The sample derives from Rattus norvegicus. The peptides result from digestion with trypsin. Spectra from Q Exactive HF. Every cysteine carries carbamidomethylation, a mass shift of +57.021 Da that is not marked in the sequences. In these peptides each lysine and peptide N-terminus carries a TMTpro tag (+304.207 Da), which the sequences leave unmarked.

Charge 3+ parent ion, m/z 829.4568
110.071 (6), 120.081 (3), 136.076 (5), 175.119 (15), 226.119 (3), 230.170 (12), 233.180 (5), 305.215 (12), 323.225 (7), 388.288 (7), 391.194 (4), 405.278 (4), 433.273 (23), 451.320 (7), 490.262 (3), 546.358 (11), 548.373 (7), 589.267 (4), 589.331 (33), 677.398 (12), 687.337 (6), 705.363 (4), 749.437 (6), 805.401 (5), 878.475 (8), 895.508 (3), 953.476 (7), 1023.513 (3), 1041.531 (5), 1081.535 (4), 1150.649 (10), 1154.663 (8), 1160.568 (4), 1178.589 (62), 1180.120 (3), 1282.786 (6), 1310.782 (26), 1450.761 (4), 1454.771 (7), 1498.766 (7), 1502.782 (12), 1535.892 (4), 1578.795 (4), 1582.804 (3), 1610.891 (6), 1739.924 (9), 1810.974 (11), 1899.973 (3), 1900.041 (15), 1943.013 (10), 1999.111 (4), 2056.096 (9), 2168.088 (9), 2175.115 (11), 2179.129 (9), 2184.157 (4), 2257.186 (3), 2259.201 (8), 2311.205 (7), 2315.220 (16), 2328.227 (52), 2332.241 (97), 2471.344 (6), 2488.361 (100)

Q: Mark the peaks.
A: 120.081 imm. F | 175.119 y1+ | 305.215 intact tag | 391.194 y3+ | 405.278 a1+ | 433.273 b1+ | 490.262 y4+ | 546.358 b2+ | 589.331 y5+ | 677.398 b3+ | 687.337 y6-NH3+ | 805.401 y7+ | 1160.568 y10-NH3+

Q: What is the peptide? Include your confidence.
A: QLMAEKPQFTDVVSER
How sure: 0.99

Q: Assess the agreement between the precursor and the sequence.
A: The calculated m/z comes out at 829.4571, for an error of -0.4 ppm.